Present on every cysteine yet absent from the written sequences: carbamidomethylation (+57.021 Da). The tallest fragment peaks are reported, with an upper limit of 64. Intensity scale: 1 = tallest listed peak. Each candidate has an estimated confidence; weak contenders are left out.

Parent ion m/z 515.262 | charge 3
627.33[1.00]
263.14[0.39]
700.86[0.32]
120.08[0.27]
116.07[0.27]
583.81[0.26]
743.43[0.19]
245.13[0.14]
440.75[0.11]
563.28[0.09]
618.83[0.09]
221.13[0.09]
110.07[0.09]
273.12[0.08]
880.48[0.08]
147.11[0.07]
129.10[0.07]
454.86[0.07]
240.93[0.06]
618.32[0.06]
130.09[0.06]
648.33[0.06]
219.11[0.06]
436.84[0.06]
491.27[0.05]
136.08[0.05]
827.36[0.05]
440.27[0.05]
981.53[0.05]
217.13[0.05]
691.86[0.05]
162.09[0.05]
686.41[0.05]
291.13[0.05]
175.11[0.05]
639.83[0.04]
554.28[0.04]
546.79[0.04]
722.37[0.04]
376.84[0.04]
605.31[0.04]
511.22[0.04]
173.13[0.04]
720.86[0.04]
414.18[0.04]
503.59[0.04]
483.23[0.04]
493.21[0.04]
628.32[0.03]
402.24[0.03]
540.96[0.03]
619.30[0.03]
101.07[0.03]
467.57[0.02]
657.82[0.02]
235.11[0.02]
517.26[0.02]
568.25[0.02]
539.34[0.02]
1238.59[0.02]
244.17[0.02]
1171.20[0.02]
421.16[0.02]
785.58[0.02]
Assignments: immonium Q at 101.07, immonium H at 110.07, a1 at 116.07, immonium F at 120.08, y1-H2O at 129.10, y1-NH3 at 130.09, y1 at 147.11, int. FS at 235.11, a2 at 263.14, b2-H2O at 273.12, b2 at 291.13, y3 at 440.27, y7 2+ at 440.75, y8 2+ at 491.27, y4 at 539.34, y9-NH3 2+ at 546.79, y10 2+ at 583.81, y11-H2O 2+ at 618.32, y11-H2O 2+ isotope at 618.83, y11 2+ at 627.33, y5 at 686.41, y12-H2O 2+ at 691.86, y12 2+ at 700.86, y6 at 743.43, y8 at 981.53
Peptide: (ac)-TFSGQTHGFVHRK - confident, 99%
PTMs: acetylation on the N-terminus | Theoretical neutral mass: 1542.7692 Da | Matched intensity: 68% | Cleavages seen: 10 of 12 | Protein match: Carboxymethylenebutenolidase homolog (CMBL, Q96DG6) | Protein positions: 206-218 | Protein's organism: Homo sapiens | Measured neutral mass: 1542.764 Da

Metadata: The sample under study is from Homo sapiens. The proteins underwent trypsin digestion. Frag. method: HCD.